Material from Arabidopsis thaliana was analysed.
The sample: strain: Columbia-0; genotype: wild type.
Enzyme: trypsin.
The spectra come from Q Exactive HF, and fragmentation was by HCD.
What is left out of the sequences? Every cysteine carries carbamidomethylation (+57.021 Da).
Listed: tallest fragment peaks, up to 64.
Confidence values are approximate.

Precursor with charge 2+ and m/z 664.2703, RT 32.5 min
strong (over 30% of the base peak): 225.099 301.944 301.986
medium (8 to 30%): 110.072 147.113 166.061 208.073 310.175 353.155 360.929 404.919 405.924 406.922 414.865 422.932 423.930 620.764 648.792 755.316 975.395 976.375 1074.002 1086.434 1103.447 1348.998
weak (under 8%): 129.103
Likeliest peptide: SHQNFDECYK - 0.99
Mods: only the fixed ones; Chemical formula: C56H78N16O20S; Calculated monoisotopic mass: 1326.5299 Da; Share of listed intensity explained: 46%; Cleavages seen: 5 of 9; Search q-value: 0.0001; Observed mass: 1326.526 Da
Ion assignments: 147.113 = y1+, 310.175 = y2+, 975.395 = y7+, 1103.447 = y8+, 620.764 = y9++, 225.099 = b2+, 353.155 = b3+, 129.103 = y1-H2O+, 1086.434 = y8-NH3+, 110.072 = imm(H)